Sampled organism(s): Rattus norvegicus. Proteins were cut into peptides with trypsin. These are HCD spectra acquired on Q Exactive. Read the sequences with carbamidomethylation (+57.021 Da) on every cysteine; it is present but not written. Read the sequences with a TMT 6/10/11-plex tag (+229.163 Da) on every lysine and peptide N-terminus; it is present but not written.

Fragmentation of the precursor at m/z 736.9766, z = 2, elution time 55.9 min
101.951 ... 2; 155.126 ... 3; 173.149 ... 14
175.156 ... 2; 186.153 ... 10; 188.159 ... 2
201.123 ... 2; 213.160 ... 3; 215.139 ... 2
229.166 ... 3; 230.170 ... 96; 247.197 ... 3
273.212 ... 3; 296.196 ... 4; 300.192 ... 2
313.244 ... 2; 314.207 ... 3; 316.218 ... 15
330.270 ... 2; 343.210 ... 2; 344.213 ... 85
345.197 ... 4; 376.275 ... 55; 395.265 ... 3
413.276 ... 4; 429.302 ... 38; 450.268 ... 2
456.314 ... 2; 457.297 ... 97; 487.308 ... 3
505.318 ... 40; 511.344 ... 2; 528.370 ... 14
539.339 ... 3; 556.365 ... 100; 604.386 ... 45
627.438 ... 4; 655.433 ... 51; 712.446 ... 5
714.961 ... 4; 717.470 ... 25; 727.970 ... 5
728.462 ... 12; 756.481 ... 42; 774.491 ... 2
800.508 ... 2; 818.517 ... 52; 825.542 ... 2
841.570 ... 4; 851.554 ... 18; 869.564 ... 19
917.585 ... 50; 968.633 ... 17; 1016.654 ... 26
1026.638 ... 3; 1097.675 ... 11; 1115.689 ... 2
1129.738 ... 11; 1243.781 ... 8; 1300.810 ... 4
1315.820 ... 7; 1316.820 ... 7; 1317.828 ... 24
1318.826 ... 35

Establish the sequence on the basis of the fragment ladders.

The uncharged mass of the precursor at m/z 736.9766 (2+) is 1471.939 Da.

Reading from the C-terminal end, the y series starts at water plus a proton (19.018):
y1 376.275: +357.257 = K(+229.16)
y2 505.318: +129.043 = E
y3 604.386: +99.068 = V
y4 717.470: +113.084 = L/I
y5 818.517: +101.047 = T
y6 917.585: +99.068 = V
y7 1016.654: +99.069 = V
y8 1129.738: +113.084 = L/I
From the last y ion up to MH+: 343.21 = N with the terminal +229.16

b series, read from the N-terminus, starting from a proton (1.007):
b1 344.213: +343.206 = N with the terminal +229.16
b2 457.297: +113.084 = L/I
b3 556.365: +99.068 = V
b4 655.433: +99.068 = V
b5 756.481: +101.048 = T
b6 869.564: +113.083 = L/I
b7 968.633: +99.069 = V
b8 1097.675: +129.042 = E
Whole peptide (MH+, less water) minus the last b ion: 357.26 = K(+229.16)

The spectrum is assigned to NLVVTIVEK, calculated mass 1471.938 Da. The ladders do not distinguish L from I.

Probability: 99%
Fragment ions: b3 = 556.365, b2 = 457.297, cleaved tag = 230.170, b1 = 344.213, y1 = 376.275, y5 = 818.517, b4 = 655.433, y6 = 917.585, y3 = 604.386, b5 = 756.481, y2 = 505.318, a2 = 429.302, y7 = 1016.654, y4 = 717.470, b6 = 869.564, b6-H2O = 851.554, b7 = 968.633, a1 = 316.218, a3 = 528.370, prec-NH3²⁺ = 728.462, y8 = 1129.738, b8 = 1097.675, prec-H2O²⁺ = 727.970, a4 = 627.438, int(LVVT) = 413.276, a6 = 841.570, int(VTI-H2O) = 296.196, int(LV) = 213.160, int(VTI) = 314.207, y2-H2O = 487.308, b3-NH3 = 539.339, int(VVT) = 300.192, y5-H2O = 800.508, int(VT) = 201.123, int(TI) = 215.139